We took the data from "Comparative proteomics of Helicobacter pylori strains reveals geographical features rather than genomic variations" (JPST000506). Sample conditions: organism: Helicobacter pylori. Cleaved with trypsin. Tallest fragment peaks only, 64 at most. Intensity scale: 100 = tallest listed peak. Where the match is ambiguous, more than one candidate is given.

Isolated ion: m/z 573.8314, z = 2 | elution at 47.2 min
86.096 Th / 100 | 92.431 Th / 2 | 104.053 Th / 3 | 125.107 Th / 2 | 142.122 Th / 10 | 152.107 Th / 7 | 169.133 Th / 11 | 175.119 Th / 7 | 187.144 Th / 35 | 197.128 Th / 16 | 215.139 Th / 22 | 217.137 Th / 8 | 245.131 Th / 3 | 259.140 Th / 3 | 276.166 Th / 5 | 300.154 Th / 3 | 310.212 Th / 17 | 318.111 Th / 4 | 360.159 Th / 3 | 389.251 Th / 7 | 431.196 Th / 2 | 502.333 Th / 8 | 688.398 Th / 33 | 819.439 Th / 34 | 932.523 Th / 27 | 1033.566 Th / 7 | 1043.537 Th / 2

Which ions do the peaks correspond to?
imm L/I at 86.096, imm M at 104.053, y1 at 175.119, a2 at 187.144, b2-H2O at 197.128, b2 at 215.139, LM-CO internal at 217.137, LM internal at 245.131, y2-NH3 at 259.140, y2 at 276.166, DAL internal at 300.154, b3-H2O at 310.212, MDA internal at 318.111, LMD internal at 360.159, y3 at 389.251, LMDA internal at 431.196, y4 at 502.333, y6 at 688.398, y7 at 819.439, y8 at 932.523, y9 at 1033.566

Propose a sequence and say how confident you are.
LTLMDALITR, 99%

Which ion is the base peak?
The peak at m/z 86.096 is imm L/I: the immonium ion of leucine or isoleucine.

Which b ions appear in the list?
b2.

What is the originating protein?
D-3-phosphoglycerate dehydrogenase (F7218_05910, A0A1Q9G2Z5, Helicobacter pylori), residues 41 to 50; it is shared, with other genes numbering 3.

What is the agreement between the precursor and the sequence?
Calculated m/z 573.8312 implies an error of +0.4 ppm.